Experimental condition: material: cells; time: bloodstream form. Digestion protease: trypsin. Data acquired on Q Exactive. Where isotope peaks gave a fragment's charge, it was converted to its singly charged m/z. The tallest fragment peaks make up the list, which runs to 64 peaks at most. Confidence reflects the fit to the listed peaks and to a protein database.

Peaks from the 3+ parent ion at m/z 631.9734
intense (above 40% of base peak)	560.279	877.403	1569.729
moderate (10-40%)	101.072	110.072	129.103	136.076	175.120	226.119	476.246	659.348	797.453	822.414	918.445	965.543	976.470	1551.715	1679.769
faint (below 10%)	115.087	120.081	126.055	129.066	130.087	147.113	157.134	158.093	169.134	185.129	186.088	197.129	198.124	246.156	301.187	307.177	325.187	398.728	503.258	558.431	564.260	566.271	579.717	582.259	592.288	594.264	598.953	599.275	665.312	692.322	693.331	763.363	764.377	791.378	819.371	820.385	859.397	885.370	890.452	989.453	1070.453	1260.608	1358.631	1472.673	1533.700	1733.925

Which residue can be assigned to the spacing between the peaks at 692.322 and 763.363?
Observed difference: 71.041. Matching residue: alanine (A). Residue mass: 71.037.

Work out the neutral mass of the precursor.
A neutral mass of 1892.898 Da follows from (m/z − 1.00728) × 3.

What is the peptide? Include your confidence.
  VPQPNTGSHVGGATDTAER - confident

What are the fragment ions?
101.072 → immonium Q
110.072 → immonium H
129.066 → int GA
158.093 → y_1-NH3
169.134 → a_2
175.120 → y_1
186.088 → int GGA
197.129 → b_2
198.124 → int PQ-CO
226.119 → int PQ
307.177 → b_3-H2O
325.187 → b_3
476.246 → y_4
594.264 → int PNTGSH
598.953 → y_18+++
692.322 → y_6
763.363 → y_7
820.385 → y_8
859.397 → y_9-H2O
877.403 → y_9
890.452 → a_9
918.445 → b_9
976.470 → y_10
1358.631 → y_14
1472.673 → y_15
1551.715 → y_16-H2O
1569.729 → y_16
1679.769 → y_17-H2O